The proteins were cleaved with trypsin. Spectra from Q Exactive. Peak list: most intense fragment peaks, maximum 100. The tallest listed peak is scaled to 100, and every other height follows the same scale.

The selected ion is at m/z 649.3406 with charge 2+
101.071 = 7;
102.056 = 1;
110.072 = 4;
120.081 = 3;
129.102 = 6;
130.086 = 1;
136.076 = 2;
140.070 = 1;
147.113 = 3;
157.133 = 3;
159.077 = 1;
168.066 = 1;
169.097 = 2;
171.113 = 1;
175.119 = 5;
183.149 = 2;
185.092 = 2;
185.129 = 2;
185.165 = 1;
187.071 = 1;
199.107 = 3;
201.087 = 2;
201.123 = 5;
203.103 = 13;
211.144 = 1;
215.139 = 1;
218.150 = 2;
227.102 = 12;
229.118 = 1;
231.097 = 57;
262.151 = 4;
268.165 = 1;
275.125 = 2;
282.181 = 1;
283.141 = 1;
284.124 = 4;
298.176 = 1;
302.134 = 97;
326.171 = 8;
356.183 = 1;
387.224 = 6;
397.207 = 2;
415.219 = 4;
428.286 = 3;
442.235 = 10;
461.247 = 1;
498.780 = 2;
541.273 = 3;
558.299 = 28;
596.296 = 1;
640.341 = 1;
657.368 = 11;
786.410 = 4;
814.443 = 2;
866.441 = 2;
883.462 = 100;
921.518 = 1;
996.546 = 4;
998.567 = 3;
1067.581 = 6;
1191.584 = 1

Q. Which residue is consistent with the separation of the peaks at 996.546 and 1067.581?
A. gap=71.035; residue=alanine (A); residue mass=71.037

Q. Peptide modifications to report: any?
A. No.

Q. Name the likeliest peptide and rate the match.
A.
- TEALPEVPGQTR (prob. 99%)

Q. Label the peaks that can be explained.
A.
101.071,imm Q
102.056,imm E
157.133,int. AL-CO
175.119,y1
183.149,int. LP-CO
185.129,int. AL
199.107,int. PE-CO
201.087,int. EA
201.123,int. EV-CO
203.103,a2
211.144,int. LP
227.102,int. PE
229.118,int. EV
231.097,b2
282.181,int. ALP
283.141,int. PGQ
284.124,b3-H2O
302.134,b3
326.171,int. PEV
387.224,a4
397.207,b4-H2O
415.219,b4
442.235,y8++
461.247,y4
498.780,y9++
541.273,y5-NH3
558.299,y5
640.341,parent-H2O++
657.368,y6
786.410,y7
866.441,y8-NH3
883.462,y8
996.546,y9
1067.581,y10